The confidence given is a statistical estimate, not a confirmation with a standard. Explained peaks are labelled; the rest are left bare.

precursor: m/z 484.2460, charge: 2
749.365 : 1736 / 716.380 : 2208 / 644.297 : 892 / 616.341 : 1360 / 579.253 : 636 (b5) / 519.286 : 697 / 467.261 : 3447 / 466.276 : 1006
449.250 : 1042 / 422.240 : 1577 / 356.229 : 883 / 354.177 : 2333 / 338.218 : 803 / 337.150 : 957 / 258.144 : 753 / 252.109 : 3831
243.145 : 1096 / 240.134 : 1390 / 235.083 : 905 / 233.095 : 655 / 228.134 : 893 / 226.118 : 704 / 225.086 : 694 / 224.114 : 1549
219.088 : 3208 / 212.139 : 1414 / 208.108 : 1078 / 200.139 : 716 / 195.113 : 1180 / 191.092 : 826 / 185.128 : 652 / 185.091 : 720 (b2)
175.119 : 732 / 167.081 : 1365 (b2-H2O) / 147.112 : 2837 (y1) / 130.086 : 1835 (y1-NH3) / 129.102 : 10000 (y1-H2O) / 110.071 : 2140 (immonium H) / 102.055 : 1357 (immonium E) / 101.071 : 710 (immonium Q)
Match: SPHEQEIK
Assignment confidence: 0.90
Modifications: none
Calculated monoisotopic mass: 966.4771 Da
Share of listed intensity explained: 34%
Bonds covered: 3 of 7
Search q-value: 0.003
Source protein: Ryanodine receptor 1 (RYR1, P21817)
Residues: 2989-2996
Organism: Homo sapiens
Observed mass: 966.477 Da

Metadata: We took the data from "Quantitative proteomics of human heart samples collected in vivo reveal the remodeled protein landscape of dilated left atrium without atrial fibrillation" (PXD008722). The sample was prepared from Homo sapiens. Recorded for this sample: material: right atrium biopsy; clinical group: mitral valve regurgitation; fraction: 5. Proteolysis was carried out with trypsin. Measured on Q Exactive (HCD).